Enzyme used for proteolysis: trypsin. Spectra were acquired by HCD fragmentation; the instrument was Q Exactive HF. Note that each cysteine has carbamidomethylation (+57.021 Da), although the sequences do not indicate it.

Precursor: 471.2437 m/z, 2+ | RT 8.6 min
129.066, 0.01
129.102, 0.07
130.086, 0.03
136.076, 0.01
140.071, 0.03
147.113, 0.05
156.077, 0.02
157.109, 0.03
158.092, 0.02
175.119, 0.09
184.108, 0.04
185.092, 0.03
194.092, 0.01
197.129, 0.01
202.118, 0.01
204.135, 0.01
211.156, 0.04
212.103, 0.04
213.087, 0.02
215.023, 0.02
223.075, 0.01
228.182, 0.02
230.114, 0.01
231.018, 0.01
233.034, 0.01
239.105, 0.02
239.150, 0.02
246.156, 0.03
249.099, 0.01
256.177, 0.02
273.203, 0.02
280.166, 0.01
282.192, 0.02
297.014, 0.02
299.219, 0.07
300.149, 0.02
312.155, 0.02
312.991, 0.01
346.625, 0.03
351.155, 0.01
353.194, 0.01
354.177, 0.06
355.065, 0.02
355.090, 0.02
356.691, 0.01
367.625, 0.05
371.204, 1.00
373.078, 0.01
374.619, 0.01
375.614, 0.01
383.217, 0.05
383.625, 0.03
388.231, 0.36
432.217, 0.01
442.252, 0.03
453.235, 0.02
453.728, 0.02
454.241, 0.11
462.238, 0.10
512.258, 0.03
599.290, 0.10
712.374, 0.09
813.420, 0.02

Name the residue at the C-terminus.
R, arginine.

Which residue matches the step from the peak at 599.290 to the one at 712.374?
The gap equals 113.084 and corresponds to leucine or isoleucine (L/I), which has a residue mass of 113.084.

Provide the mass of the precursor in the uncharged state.
Computed: 940.473 Da. Method: (m/z − 1.00728) × 2.

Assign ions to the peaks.
175.12 (y(1) +R), 246.16 (y(2) +A), 383.22 (y(3) +H), 512.26 (y(4) +E), 599.29 (y(5) +S), 300.15 (y(5)²⁺), 712.37 (y(6) +L), 356.69 (y(6)²⁺), 813.42 (y(7) +T), 230.11 (b(2) +QT), 157.11 (y(1)-H2O), 158.09 (y(1)-NH3), 212.10 (b(2)-H2O), 213.09 (b(2)-NH3), 202.12 (a(2)), 462.24 (parent-H2O²⁺)

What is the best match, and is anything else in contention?
1. QTLSEHAR	very strong

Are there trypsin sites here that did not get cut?
It has none.

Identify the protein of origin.
Atypical kinase COQ8A, mitochondrial (COQ8A, Q8NI60), residues 195 to 202.

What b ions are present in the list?
b2.

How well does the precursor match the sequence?
The calculated m/z is 471.2436, so the error is +0.2 ppm.